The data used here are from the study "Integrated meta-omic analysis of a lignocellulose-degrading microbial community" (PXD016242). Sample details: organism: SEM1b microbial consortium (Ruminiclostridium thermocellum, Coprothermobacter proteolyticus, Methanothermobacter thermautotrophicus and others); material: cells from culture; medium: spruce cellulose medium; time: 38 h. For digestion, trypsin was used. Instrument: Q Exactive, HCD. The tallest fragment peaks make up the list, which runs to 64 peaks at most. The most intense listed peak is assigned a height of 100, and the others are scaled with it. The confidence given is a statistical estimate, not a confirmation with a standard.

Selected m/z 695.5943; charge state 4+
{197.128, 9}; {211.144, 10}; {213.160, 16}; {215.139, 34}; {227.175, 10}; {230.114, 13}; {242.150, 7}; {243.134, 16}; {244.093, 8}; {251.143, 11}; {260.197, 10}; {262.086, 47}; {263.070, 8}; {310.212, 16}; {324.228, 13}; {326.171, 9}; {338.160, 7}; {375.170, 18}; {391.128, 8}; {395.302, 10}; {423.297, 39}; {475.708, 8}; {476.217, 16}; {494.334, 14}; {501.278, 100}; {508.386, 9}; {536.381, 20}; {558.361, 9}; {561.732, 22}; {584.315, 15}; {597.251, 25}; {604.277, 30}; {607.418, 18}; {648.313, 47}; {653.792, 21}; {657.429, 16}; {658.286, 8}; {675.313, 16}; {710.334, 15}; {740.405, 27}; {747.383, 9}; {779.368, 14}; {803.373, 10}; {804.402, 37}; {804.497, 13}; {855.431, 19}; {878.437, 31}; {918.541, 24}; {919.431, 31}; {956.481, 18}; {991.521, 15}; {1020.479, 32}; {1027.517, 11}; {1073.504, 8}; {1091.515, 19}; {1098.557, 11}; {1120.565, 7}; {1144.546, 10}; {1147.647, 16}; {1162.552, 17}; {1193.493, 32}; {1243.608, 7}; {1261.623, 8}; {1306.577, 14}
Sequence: NMITGAAQM(+31.99)DGAILVVAATDGVM(+15.99)PQTR
Certainty: less likely, 25%
Close rivals: NM(+31.99)ITGAAQMDGAILVVAATDGVM(+15.99)PQTR - less likely, 10%
These differ only in where the modification sits.
Precursor neutral mass: 2778.348 Da
Annotation for the first candidate:
- 230.114: internal TGA
- 242.150: internal GAI
- 244.093: internal DGA
- 251.143: y4²⁺
- 501.278: y4
- 584.315: y5-CH4SO
- 648.313: y5
- 740.405: y7-CH4SO
- 747.383: y6
- 804.402: y7
- 855.431: y8-CH4SO
- 919.431: y8
- 956.481: y9-CH4SO
- 1020.479: y9
- 1027.517: y10-CH4SO
- 1073.504: y10-H2O
- 1091.515: y10
- 1098.557: y11-CH4SO
- 1144.546: y11-H2O
- 1162.552: y11
- 1193.493: b12
- 1243.608: y12-H2O
- 1261.623: y12
- 1306.577: b13